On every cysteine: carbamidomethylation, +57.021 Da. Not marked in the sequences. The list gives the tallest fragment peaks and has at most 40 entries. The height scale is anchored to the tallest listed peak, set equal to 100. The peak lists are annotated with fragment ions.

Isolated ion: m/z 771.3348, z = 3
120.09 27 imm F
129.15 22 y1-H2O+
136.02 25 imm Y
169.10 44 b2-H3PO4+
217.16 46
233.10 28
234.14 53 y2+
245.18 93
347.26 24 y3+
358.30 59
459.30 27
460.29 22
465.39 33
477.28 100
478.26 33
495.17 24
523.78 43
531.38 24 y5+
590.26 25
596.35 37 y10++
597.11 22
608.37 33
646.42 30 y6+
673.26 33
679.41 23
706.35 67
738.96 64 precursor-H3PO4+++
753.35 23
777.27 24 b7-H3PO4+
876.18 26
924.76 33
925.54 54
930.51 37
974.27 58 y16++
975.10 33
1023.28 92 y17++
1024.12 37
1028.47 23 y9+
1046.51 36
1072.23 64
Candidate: VS(+79.97)VDS(+79.97)NLFVYSKS(+79.97)DALLSK
Chance of being right: 65%
Runners-up: VS(+79.97)VDS(+79.97)NLFVYS(+79.97)KSDALLSK, 30%
Same sequence; the site is what is uncertain.
From protein: DmX-like protein 2 (DMXL2, Q8TDJ6)
Protein's organism: Homo sapiens
Observed mass: 2310.983 Da

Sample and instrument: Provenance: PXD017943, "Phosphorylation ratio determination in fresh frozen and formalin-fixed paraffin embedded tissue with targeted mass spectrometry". Origin (species): Homo sapiens. The instrument in this experiment was Orbitrap Fusion Lumos. Expect fragment mass errors of up to 0.5 m/z.